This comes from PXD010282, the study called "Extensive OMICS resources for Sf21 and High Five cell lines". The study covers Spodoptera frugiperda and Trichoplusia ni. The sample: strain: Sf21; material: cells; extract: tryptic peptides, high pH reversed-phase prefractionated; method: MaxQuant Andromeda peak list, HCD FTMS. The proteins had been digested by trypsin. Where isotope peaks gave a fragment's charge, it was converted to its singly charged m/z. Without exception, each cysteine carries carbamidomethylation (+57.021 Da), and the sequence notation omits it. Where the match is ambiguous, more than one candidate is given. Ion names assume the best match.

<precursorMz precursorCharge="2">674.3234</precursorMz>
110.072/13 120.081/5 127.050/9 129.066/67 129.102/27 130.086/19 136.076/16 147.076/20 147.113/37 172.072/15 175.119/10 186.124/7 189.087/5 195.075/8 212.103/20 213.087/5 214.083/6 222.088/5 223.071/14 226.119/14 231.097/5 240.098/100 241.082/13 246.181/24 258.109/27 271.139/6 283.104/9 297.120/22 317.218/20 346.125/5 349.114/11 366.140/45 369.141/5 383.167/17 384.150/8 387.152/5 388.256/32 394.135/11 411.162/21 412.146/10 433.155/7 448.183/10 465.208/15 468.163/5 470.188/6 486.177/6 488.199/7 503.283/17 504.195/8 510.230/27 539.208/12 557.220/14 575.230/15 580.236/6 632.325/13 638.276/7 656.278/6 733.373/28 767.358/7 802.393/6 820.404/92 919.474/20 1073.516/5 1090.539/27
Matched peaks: 147.113: y1 +K, 246.181: y2 +V, 317.218: y3 +A, 388.256: y4 +A, 503.283: y5 +D, 632.325: y6 +E, 733.373: y7 +T, 820.404: y8 +S, 919.474: y9 +V, 1090.539: y11 +GN, 258.109: b2 +EQ, 129.102: y1-H2O, 130.086: y1-NH3, 802.393: y8-H2O, 1073.516: y11-NH3, 240.098: b2-H2O, 241.082: b2-NH3, 297.120: b3-H2O, 411.162: b4-H2O, 412.146: b4-NH3, 510.230: b5-H2O, 172.072: internal GN, 189.087: internal ST, 213.087: internal TE-H2O, 231.097: internal TE, 271.139: internal GNV, 346.125: internal TED, 387.152: internal EDAA, 433.155: internal STED
Sequence: EQGNVSTEDAAVK (99%)
Mods: none | Monoisotopic mass: 1346.6314 Da | Precursor mass error: +0.6 ppm | Bonds covered: 10 of 12 | Species: Spodoptera frugiperda | Precursor neutral mass: 1346.632 Da | Order not shown by the fragments: E1-Q2, G3-N4